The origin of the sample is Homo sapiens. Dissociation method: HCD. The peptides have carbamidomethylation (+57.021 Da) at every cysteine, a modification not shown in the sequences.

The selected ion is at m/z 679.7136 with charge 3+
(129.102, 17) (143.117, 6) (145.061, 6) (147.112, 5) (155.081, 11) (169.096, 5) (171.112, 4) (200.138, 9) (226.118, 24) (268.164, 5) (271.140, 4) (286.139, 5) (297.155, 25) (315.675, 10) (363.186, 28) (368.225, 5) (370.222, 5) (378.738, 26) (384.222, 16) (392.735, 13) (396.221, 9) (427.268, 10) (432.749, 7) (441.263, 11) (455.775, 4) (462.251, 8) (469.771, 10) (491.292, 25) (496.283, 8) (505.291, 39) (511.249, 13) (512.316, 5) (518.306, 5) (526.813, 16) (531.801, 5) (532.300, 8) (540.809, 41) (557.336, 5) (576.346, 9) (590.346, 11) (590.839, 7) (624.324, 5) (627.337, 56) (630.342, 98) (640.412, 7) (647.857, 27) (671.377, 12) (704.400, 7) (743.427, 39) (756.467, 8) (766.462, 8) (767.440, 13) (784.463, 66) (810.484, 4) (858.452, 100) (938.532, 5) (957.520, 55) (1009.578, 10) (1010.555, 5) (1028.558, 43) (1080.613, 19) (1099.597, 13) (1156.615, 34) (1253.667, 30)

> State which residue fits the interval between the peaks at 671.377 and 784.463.
The difference is 113.086, which corresponds to leucine or isoleucine (L/I), residue mass 113.084.

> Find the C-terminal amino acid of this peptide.
Lysine [K].

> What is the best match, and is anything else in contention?
1) GSKKGVNLPGAAVDLPAVSEK - 99%

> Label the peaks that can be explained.
| m/z | ion |
|---|---|
| 129.10 | y1-H2O+ |
| 143.12 | int(AV-CO) |
| 145.06 | b2+ |
| 147.11 | y1+ |
| 155.08 | int(PG) |
| 169.10 | int(PA) |
| 171.11 | int(AV) |
| 226.12 | int(PGA) |
| 268.16 | int(LPG) |
| 271.14 | int(GVN) |
| 286.14 | int(AVD) |
| 297.16 | int(PGAA) |
| 315.68 | y6++ |
| 363.19 | y3+ |
| 384.22 | b4-NH3+ |
| 392.74 | b8++ |
| 396.22 | int(PGAAV) |
| 432.75 | b9-NH3++ |
| 441.26 | b9++ |
| 462.25 | y4+ |
| 469.77 | b10++ |
| 496.28 | b11-H2O++ |
| 505.29 | b11++ |
| 511.25 | int(PGAAVD) |
| 531.80 | b12-H2O++ |
| 532.30 | b12-NH3++ |
| 540.81 | b12++ |
| 557.34 | b6+ |
| 590.35 | b13++ |
| 627.34 | y13++ |
| 630.34 | y6+ |
| 647.86 | b14++ |
| 671.38 | b7+ |
| 704.40 | b15++ |
| 743.43 | y7+ |
| 756.47 | a8+ |
| 766.46 | b8-H2O+ |
| 767.44 | b8-NH3+ |
| 784.46 | b8+ |
| 858.45 | y8+ |
| 938.53 | b10+ |
| 957.52 | y9+ |
| 1009.58 | b11+ |
| 1010.56 | y10-H2O+ |
| 1028.56 | y10+ |
| 1080.61 | b12+ |
| 1099.60 | y11+ |
| 1156.62 | y12+ |
| 1253.67 | y13+ |